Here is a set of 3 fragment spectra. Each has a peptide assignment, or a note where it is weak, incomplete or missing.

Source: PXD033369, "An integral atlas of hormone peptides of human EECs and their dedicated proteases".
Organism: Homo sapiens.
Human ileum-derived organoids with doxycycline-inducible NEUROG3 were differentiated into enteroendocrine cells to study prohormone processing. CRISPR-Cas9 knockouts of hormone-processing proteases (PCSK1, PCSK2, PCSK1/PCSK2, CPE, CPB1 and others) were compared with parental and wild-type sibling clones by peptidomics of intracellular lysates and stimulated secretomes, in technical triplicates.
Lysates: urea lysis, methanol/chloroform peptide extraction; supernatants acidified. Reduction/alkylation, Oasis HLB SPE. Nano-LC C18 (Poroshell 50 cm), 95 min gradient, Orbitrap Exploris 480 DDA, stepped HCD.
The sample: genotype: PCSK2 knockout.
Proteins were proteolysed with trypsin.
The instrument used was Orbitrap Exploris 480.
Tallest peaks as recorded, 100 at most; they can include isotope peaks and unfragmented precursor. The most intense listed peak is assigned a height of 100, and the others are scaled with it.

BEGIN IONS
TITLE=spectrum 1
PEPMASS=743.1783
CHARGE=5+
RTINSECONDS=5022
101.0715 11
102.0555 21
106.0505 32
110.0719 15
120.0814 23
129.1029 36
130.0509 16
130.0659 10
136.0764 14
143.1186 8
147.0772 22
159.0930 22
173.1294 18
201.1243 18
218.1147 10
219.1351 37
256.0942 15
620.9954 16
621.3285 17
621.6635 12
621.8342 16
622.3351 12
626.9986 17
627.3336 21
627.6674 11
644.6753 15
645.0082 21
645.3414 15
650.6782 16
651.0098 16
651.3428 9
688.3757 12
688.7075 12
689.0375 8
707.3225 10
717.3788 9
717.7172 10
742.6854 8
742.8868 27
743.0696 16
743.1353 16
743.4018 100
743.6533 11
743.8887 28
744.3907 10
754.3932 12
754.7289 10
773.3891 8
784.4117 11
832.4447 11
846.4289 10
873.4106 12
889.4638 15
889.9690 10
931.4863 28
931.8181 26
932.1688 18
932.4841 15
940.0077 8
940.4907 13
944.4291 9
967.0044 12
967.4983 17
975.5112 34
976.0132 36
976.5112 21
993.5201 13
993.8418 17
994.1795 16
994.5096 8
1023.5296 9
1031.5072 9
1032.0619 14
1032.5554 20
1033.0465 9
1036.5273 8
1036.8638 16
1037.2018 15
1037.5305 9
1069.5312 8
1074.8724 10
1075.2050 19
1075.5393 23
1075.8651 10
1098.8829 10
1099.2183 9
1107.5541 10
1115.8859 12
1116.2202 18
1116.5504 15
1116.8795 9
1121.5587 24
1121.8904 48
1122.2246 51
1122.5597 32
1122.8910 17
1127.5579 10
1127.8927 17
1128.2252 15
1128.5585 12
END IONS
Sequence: no confident match

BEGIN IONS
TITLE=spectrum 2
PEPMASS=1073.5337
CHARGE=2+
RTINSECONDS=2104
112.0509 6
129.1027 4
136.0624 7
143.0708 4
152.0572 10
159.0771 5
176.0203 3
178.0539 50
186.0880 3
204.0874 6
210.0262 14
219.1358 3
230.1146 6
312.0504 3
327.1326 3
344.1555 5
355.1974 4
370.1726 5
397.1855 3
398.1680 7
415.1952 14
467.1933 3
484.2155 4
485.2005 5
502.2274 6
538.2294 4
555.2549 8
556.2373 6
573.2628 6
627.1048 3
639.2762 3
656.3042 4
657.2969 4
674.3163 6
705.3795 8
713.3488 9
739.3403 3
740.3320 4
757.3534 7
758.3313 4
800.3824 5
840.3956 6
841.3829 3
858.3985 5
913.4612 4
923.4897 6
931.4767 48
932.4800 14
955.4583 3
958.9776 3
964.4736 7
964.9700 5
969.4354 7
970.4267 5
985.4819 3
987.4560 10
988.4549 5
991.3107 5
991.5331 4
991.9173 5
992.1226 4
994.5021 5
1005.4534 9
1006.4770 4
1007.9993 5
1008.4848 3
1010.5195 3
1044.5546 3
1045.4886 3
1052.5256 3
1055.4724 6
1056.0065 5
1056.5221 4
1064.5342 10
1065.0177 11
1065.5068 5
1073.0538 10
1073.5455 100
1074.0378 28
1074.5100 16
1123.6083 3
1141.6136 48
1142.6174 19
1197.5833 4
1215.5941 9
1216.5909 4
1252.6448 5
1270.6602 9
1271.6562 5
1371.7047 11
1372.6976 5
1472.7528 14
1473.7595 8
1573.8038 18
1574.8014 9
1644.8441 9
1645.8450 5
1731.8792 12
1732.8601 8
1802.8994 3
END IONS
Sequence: SAANASATTTEPLPEKTQESL
How sure: 0.99
Molecular formula: C89H148N24O37 | Calculated mass: 2145.0437 Da | Matched intensity: 55% | Cleavages seen: 15 of 20 | Cleavage: one end was not made by the enzyme | Order not fixed by the main ion series: S1-A2, P14-E15, K16-E19
Annotation:
219.1358  y2 +SL
705.3795  y6
931.4767  y8 +PE
1044.5546  y9 +L
1141.6136  y10 +P
1270.6602  y11 +E
1371.7047  y12 +T
1472.7528  y13 +T
1573.8038  y14 +T
1644.8441  y15 +A
1731.8792  y16 +S
1802.8994  y17 +A
958.9776  y18^2 +N
994.5021  y19^2 +A
159.0771  b2 +SA
230.1146  b3 +A
344.1555  b4 +N
415.1952  b5 +A
502.2274  b6 +S
573.2628  b7 +A
674.3163  b8 +T
1005.4534  b11 +TTE
1215.5941  b13 +PL
964.4736  b19^2
1007.9993  b20^2 +S
913.4612  y8-H2O
1123.6083  y10-H2O
1252.6448  y11-H2O
985.4819  y19-H2O^2
327.1326  b4-NH3
397.1855  b5-H2O
398.1680  b5-NH3
484.2155  b6-H2O
485.2005  b6-NH3
555.2549  b7-H2O
556.2373  b7-NH3
656.3042  b8-H2O
757.3534  b9-H2O
758.3313  b9-NH3
858.3985  b10-H2O
987.4560  b11-H2O
1197.5833  b13-H2O
955.4583  b19-H2O^2
1064.5342  p-H2O^2
1065.0177  p-NH3^2
186.0880  AN internal
355.1974  PEK internal
713.3488  PEKTQE internal
932.4800  y8 iso1
964.9700  b19^2 iso1
988.4549  b11-H2O iso1
1142.6174  y10 iso1
1216.5909  b13 iso1
1271.6562  y11 iso1
1372.6976  y12 iso1
1473.7595  y13 iso1
1574.8014  y14 iso1
1645.8450  y15 iso1

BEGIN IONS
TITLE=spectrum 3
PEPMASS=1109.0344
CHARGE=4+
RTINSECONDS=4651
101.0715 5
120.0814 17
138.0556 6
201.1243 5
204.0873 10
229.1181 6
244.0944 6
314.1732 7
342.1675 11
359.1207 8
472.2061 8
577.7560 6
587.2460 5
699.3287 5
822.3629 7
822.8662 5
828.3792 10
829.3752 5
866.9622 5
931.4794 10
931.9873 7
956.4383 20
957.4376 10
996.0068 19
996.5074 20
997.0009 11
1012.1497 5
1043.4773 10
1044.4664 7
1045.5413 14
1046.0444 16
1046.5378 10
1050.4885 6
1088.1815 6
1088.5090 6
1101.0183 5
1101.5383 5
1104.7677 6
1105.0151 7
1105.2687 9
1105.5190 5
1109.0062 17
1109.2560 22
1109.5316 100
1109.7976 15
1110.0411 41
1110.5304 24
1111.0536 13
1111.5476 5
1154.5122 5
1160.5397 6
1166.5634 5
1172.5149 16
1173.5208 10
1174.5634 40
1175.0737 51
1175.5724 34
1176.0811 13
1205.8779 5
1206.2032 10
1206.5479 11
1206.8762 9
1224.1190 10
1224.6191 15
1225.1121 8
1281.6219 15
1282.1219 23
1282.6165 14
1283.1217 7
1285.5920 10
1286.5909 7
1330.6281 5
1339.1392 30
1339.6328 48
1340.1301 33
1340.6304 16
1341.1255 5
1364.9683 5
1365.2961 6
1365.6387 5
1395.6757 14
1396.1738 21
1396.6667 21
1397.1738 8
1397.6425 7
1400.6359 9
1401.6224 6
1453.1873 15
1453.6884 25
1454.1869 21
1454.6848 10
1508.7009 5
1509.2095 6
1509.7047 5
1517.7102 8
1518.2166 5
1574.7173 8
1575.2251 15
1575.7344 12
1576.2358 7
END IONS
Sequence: unidentified